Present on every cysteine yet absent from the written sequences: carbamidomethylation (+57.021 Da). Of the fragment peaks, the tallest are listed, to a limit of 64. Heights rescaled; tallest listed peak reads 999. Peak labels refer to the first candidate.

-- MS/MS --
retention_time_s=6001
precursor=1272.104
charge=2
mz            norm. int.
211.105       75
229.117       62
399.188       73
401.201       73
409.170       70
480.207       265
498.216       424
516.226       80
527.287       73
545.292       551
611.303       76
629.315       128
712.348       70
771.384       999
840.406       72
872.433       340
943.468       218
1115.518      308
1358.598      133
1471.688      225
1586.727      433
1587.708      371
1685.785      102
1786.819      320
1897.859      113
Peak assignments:
* 545.292 = y(5)
* 771.384 = y(7)
* 872.433 = y(8)
* 943.468 = y(9)
* 1115.518 = y(11)
* 1358.598 = y(13)
* 1471.688 = y(14)
* 1586.727 = y(15)
* 1685.785 = y(16)
* 1786.819 = y(17)
* 229.117 = b(2)
* 516.226 = b(5)
* 629.315 = b(6)
* 527.287 = y(5)-H2O
* 1897.859 = y(18)-NH3
* 211.105 = b(2)-H2O
* 498.216 = b(5)-H2O
* 611.303 = b(6)-H2O
* 840.406 = b(8)-H2O
* 399.188 = int(ATPE)
* 401.201 = int(ESAL)
Hits:
  EVESALQTVDLNEGDATPEPTEAK	near certain, 99%
PTMs: none | Elemental formula: C106H171N27O45 | Cleavages seen: 13 of 23 | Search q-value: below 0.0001

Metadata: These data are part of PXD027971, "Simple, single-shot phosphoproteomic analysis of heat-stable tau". Species in the dataset: Macaca mulatta and Rattus norvegicus. Sample details: material: dorsolateral prefrontal cortex; time: 7 years of age; age group: young; extract: heat-stable fraction, total lysate (unenriched). Proteins were subjected to digestion with trypsin. Note that the instrument was Q Exactive.